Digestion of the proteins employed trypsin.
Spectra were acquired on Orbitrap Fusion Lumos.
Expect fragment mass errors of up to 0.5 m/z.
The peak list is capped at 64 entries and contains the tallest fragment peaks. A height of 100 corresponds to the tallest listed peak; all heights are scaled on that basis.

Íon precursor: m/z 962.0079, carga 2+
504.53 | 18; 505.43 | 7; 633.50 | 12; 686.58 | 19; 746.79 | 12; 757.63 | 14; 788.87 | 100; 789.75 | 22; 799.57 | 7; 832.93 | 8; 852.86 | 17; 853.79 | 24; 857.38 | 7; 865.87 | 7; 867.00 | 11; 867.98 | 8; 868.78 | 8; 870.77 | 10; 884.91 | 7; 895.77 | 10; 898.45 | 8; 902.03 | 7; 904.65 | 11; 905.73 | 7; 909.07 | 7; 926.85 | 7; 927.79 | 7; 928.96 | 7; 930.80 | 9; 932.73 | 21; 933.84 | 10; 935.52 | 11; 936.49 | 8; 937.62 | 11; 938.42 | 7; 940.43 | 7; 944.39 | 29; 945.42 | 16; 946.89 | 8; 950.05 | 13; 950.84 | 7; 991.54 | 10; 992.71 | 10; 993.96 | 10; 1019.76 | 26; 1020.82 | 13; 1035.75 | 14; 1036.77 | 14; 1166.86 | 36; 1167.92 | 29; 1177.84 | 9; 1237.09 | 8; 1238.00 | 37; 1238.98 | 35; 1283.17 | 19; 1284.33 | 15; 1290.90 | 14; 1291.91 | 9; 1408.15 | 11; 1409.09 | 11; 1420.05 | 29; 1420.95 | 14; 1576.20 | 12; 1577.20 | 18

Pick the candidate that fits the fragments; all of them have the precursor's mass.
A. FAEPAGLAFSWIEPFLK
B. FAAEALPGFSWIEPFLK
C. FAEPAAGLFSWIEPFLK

Option A. b and y ions matched in the spectrum: 18 for A, 13 for B and 16 for C.

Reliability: confident
Assigned peaks:
y4+: 504.53
y5+ +E: 633.50
y6+ +I: 746.79
y7+ +W: 932.73
y8+ +S: 1019.76
y9+ +F: 1166.86
y10+ +A: 1238.00
y14+: 1576.20
y14++: 788.87
b7+: 686.58
b8+ +A: 757.63
b9+ +F: 904.65
b11+ +SW: 1177.84
b12+ +I: 1290.90
b13+ +E: 1420.05
y4+ iso1: 505.43
b9+ iso1: 905.73
y7+ iso1: 933.84
y8+ iso1: 1020.82
y9+ iso1: 1167.92
y10+ iso1: 1238.98
b12+ iso1: 1291.91
b13+ iso1: 1420.95